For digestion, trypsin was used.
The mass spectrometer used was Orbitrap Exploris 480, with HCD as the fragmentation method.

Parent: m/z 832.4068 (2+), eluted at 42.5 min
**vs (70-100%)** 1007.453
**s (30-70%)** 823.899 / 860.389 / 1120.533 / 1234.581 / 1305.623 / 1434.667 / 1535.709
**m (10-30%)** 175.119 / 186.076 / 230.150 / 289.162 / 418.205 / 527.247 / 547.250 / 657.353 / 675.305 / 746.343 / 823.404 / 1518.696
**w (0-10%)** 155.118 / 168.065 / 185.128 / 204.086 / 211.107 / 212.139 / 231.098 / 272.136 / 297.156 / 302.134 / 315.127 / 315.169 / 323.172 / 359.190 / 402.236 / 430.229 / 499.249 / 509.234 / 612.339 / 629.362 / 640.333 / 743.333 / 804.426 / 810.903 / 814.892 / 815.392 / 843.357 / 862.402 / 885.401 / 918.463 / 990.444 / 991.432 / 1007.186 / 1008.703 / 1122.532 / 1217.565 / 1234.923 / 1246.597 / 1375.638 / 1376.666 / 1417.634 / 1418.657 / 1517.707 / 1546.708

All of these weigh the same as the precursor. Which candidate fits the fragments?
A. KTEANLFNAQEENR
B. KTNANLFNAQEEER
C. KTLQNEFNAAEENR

KTEANLFNAQEENR, labeled A. Matched b and y fragment ions: 21 for A, 4 for B and 9 for C.

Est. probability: 0.99
Assignments:
m/z 1007.453: y8
m/z 860.389: y7
m/z 1234.581: y10
m/z 823.899: precursor-NH3^2
m/z 1535.709: y13
m/z 1120.533: y9
m/z 1305.623: y11
m/z 1434.667: y12
m/z 746.343: y6
m/z 289.162: y2
m/z 675.305: y5
m/z 527.247: b5-NH3
m/z 175.119: y1
m/z 657.353: b6
m/z 418.205: y3
m/z 547.250: y4
m/z 823.404: precursor-H2O^2
m/z 230.150: b2
m/z 1518.696: y13-NH3
m/z 430.229: b4
m/z 302.134: TEA internal
m/z 640.333: b6-NH3
m/z 1417.634: y12-NH3
m/z 231.098: TE internal
m/z 804.426: b7
m/z 212.139: b2-H2O
m/z 359.190: b3
m/z 843.357: y7-NH3
m/z 315.127: EAN internal
m/z 1246.597: b11
m/z 1217.565: y10-NH3
m/z 918.463: b8
m/z 402.236: a4
m/z 272.136: y2-NH3
m/z 1517.707: y13-H2O
m/z 1375.638: b12
m/z 629.362: a6